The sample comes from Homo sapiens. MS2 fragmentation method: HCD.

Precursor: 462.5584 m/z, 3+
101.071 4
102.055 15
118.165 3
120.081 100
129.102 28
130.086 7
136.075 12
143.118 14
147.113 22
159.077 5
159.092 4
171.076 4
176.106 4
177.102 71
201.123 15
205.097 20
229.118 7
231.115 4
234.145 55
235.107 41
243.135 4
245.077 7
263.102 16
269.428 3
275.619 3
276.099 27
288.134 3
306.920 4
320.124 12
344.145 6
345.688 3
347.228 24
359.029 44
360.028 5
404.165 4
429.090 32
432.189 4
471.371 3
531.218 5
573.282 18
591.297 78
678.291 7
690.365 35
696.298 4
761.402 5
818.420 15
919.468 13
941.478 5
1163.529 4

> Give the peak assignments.
102.055 (Imm-E), 120.081 (Imm-F), 129.102 (y1-H2O), 130.086 (y1-NH3), 147.113 (y1), 159.077 (internal-TG), 177.102 (a2), 201.123 (internal-IS), 205.097 (b2), 229.118 (internal-VE), 234.145 (y2), 235.107 (internal-FD-CO), 245.077 (internal-ED), 263.102 (internal-FD), 320.124 (b3), 344.145 (internal-VED), 345.688 (y6^2), 347.228 (y3), 573.282 (y5-H2O), 591.297 (y5), 678.291 (b7-H2O), 690.365 (y6), 696.298 (b7), 761.402 (y7), 818.420 (y8), 919.468 (y9)

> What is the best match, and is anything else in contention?
GFDFTGAVEDISK (prob. 99%)

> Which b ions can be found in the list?
b2, b3 and b7.